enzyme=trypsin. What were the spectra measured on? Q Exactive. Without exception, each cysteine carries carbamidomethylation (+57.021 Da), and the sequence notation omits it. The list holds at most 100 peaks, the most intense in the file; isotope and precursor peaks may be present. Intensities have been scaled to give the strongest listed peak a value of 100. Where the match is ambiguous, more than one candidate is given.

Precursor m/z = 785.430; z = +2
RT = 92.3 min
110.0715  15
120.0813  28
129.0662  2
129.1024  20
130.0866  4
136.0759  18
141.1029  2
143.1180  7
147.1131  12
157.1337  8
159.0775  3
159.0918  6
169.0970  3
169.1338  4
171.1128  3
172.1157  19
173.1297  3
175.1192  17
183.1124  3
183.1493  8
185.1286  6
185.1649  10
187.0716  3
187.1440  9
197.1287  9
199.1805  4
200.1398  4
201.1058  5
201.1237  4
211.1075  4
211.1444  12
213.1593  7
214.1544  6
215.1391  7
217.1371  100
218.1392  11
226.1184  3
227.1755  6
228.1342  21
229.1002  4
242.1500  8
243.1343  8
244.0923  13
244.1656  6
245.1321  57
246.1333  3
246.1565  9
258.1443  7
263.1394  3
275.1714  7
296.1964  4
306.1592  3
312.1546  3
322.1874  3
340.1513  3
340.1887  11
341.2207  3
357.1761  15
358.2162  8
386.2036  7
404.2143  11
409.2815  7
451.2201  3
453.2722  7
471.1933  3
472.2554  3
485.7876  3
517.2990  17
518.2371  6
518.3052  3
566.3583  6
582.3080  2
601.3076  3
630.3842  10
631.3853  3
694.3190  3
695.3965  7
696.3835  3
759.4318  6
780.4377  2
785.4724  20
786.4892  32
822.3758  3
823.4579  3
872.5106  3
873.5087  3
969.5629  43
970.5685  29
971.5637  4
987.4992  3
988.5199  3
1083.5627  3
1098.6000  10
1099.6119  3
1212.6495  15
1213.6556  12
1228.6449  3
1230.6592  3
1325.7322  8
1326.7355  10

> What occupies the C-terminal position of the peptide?
That is lysine (K).

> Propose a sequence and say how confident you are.
MILNQ[+0.9840]PLEILEQK
Reliability: 85%
Not ruled out: MILN[+0.9840]QPLEILEQK, 10%

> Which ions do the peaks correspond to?
- 129.1024: y1-H2O
- 130.0866: y1-NH3
- 147.1131: y1
- 183.1493: PL-CO internal
- 199.1805: IL-CO internal
- 200.1398: LN-CO internal
- 211.1444: PL internal
- 215.1391: LE-CO internal
- 217.1371: a2
- 218.1392: a2 isotope
- 227.1755: IL internal
- 228.1342: LN internal
- 243.1343: LE internal
- 244.0923: NQ[+0.9840] internal
- 245.1321: b2
- 246.1333: b2 isotope
- 258.1443: y2-NH3
- 275.1714: y2
- 340.1887: Q[+0.9840]PL internal
- 341.2207: ILN internal
- 357.1761: LNQ[+0.9840] internal
- 358.2162: b3
- 386.2036: y3-H2O
- 404.2143: y3
- 453.2722: PLEI internal
- 472.2554: b4
- 517.2990: y4
- 518.3052: y4 isotope
- 566.3583: PLEIL internal
- 601.3076: b5
- 630.3842: y5
- 631.3853: y5 isotope
- 695.3965: PLEILE internal
- 759.4318: y6
- 872.5106: y7
- 873.5087: y7 isotope
- 969.5629: y8
- 970.5685: y8 isotope
- 971.5637: y8 2nd isotope
- 1098.6000: y9
- 1099.6119: y9 isotope
- 1212.6495: y10
- 1213.6556: y10 isotope
- 1325.7322: y11
- 1326.7355: y11 isotope

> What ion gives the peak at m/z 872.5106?
That peak, m/z 872.5106, is y7: the last 7 residues (LEILEQK), charge 1+.

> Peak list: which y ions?
y1, y2, y3, y4, y5, y6, y7, y8, y9, y10 and y11.

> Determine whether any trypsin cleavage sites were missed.
No.